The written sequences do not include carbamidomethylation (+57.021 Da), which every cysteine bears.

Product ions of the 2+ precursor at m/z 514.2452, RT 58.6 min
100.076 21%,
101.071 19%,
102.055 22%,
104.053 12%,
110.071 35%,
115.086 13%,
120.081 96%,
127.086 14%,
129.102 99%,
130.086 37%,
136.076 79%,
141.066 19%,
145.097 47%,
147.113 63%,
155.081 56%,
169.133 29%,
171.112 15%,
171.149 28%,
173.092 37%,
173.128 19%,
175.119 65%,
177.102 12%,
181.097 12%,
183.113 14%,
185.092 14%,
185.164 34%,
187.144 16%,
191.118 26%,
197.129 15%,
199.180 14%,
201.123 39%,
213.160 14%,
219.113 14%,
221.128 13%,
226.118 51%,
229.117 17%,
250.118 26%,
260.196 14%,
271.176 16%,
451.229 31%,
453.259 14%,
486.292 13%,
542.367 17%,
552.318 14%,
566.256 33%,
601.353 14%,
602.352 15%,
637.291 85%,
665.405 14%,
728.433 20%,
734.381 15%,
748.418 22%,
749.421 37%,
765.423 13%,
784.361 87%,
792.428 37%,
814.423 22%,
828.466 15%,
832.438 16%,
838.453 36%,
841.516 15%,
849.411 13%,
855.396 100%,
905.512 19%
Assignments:
  175.119 y1 +R
  451.229 y3 +FE
  566.256 y4 +D
  637.291 y5 +A
  784.361 y6 +F
  855.396 y7 +A
  173.092 b2 +AT
  155.081 b2-H2O
  226.118 b3-H2O
  145.097 a2
  102.055 immonium E
  120.081 immonium F
Proposed sequence: ATAFADFER [99%]
Mass error: -1.2 ppm; Intensity explained: 37%; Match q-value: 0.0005; Order taken from the database: A1-T2, F7-E8

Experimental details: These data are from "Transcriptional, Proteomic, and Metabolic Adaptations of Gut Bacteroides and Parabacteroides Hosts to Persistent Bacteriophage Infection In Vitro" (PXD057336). Protease used: trypsin. Peptides were fragmented with HCD and the spectra were recorded on Orbitrap Exploris 480.